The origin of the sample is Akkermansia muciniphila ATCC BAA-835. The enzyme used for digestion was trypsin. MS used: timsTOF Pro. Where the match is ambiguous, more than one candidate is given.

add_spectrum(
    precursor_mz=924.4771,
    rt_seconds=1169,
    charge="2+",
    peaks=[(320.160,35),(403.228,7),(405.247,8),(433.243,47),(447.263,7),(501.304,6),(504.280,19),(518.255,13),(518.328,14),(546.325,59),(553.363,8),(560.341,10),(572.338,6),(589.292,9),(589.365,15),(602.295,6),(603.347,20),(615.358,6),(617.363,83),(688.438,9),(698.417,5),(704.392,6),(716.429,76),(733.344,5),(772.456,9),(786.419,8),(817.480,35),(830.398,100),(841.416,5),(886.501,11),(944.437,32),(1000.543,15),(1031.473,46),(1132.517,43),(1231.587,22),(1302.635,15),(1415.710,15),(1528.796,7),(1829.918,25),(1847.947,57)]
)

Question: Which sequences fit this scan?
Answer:
1. GVYLLAVTSNPGSADVER (0.99)

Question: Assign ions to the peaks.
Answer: 320.160 -> b_3, 403.228 -> y_3, 405.247 -> a_4, 433.243 -> b_4, 518.255 -> y_4, 518.328 -> a_5, 546.325 -> b_5, 589.292 -> y_5, 589.365 -> a_6, 617.363 -> b_6, 688.438 -> a_7, 698.417 -> b_7-H2O, 716.429 -> b_7, 733.344 -> y_7, 817.480 -> b_8, 830.398 -> y_8, 886.501 -> b_9-H2O, 944.437 -> y_9, 1000.543 -> b_10-H2O, 1031.473 -> y_10, 1132.517 -> y_11, 1231.587 -> y_12, 1302.635 -> y_13, 1415.710 -> y_14, 1528.796 -> y_15, 1847.947 -> parent